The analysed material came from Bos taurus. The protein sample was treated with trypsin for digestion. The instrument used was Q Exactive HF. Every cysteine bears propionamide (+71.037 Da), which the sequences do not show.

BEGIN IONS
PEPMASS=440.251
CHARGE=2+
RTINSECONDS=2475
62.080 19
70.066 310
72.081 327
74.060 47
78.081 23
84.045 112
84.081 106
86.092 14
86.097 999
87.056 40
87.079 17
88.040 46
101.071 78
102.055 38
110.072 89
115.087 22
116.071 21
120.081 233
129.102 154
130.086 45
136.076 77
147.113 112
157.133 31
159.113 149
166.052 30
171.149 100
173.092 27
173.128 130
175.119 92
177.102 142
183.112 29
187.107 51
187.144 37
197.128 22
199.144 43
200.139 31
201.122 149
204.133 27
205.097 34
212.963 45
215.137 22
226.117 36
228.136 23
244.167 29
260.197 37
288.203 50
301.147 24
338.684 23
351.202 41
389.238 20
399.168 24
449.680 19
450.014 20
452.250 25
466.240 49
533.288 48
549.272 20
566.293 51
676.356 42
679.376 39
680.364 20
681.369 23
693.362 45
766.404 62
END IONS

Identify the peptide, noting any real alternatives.
  LSINTFGK [0.99]

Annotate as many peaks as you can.
147.113 y1, 204.133 y2, 351.202 y3, 452.250 y4, 566.293 y5, 679.376 y6, 766.404 y7, 201.122 b2, 676.356 b6, 129.102 y1-18, 130.086 y1-17, 187.107 y2-17, 549.272 y5-17, 183.112 b2-18, 173.128 a2, 177.102 internal FG-28, 205.097 internal FG, 74.060 Imm-T, 84.081 Imm-K-17, 86.097 Imm-L/I, 87.056 Imm-N, 120.081 Imm-F

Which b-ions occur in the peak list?
b2 and b6.

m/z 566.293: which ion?
m/z 566.293 is y5: the last 5 residues (NTFGK), charge 1+.

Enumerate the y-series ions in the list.
y1, y2, y3, y4, y5, y6 and y7.

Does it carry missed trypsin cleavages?
None present.